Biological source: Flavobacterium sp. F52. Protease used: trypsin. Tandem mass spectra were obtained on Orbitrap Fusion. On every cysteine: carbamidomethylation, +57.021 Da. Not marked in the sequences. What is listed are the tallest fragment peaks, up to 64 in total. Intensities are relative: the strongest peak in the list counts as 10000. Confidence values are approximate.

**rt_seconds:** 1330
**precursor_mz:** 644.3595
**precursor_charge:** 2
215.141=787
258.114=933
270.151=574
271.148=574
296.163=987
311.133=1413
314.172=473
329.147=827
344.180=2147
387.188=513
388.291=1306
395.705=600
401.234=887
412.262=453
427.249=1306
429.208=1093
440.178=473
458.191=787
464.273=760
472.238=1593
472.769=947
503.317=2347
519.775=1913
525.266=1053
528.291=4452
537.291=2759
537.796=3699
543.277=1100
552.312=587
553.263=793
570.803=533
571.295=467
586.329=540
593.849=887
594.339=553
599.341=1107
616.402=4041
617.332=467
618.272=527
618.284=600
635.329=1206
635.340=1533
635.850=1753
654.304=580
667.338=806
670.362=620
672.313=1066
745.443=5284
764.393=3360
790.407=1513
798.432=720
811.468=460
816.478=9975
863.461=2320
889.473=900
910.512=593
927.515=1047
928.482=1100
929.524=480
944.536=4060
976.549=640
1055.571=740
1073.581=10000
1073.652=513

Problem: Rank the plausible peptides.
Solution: TIEQAEIDKLK 98%

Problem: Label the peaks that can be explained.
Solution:
215.141  b2
311.133  EQA-H2O internal
314.172  AEI internal
329.147  EQA internal
344.180  b3
388.291  y3
472.238  b4
472.769  y8 2+
503.317  y4
525.266  b5-H2O
528.291  y9-H2O 2+
537.291  y9 2+
537.796  y9 2+ 13C
543.277  b5
616.402  y5
635.850  prec-NH3 2+
654.304  b6-H2O
672.313  b6
745.443  y6
816.478  y7
927.515  y8-NH3
944.536  y8
1055.571  y9-H2O
1073.581  y9

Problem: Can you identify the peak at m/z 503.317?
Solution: Ion y4 is the peak at m/z 503.317: the last 4 residues (DKLK), charge 1+.

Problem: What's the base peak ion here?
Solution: Assignment for m/z 1073.581: y9, i.e. the last 9 residues (EQAEIDKLK), charge 1+.

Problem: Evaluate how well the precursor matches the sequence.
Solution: The m/z calculates to 644.3614, so the error is -2.9 ppm.

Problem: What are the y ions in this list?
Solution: y3, y4, y5, y6, y7, y8 and y9.